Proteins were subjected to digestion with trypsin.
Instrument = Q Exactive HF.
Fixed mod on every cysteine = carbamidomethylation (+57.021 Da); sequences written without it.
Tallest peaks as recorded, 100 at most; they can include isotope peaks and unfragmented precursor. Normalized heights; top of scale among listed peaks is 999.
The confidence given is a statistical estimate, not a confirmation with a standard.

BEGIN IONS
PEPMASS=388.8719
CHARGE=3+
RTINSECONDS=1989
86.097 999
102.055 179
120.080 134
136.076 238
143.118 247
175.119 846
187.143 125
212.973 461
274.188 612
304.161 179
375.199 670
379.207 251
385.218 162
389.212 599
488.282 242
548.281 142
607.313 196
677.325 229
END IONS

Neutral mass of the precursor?
1163.594 Da, obtained as 3 × (m/z − 1.00728).

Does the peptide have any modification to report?
Nope.

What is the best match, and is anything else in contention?
LRDYELAER
Match probability: 99%

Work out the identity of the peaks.
86.097 imm(L/I), 102.055 imm(E), 136.076 imm(Y), 175.119 y1, 304.161 y2, 375.199 y3, 385.218 b3, 488.282 y4, 548.281 b4, 677.325 b5

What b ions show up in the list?
b3, b4 and b5.

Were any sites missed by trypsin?
The enzyme failed to cut after R2, giving a count of 1.

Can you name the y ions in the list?
y1, y2, y3 and y4.

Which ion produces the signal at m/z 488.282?
m/z 488.282 is assigned as y4, that is, the last 4 residues (LAER), charge 1+.